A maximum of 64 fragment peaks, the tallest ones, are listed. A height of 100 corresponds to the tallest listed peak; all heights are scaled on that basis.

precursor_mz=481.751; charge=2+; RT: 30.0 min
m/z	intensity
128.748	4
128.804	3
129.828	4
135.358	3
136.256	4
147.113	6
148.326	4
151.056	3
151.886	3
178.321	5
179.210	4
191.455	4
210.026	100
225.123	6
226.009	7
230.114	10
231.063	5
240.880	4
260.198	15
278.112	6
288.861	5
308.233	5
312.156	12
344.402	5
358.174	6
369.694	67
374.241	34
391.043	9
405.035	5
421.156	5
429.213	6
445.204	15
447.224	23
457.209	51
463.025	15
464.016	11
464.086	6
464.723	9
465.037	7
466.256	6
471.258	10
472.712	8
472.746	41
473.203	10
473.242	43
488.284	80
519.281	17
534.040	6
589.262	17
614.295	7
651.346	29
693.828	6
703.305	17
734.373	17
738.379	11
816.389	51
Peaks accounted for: y4 = 488.28, y6(2+) = 369.69, b7 = 816.39, b4-H2O = 457.21, precursor-NH3(2+) = 473.24, precursor-H2O(2+) = 472.75, y3 = 374.24, y5 = 651.35, b5 = 589.26, b6 = 703.31, y2 = 260.20, b3 = 312.16, y6 = 738.38, y4-NH3 = 471.26, b2 = 225.12, y1 = 147.11, int. YN = 278.11
Suggested sequence: [-17.0265]-QLSYNNIK (confidence 99%)
Elemental formula: C43H67N11O14 | Calculated monoisotopic mass: 961.4869 Da | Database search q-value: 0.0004 | Protein's organism: Staphylococcus aureus

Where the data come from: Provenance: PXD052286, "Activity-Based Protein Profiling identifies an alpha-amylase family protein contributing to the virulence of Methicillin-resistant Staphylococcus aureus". The sample under study is from Staphylococcus aureus. Sample details: strain: USA300 JE2; material: cells; medium: tryptic soy agar with 100 mM MgCl2; time: 24 h growth; extract: streptavidin enrichment of probe-labelled proteins. The protease here was trypsin. Fragmentation was carried out by CID, with LTQ Orbitrap as the instrument.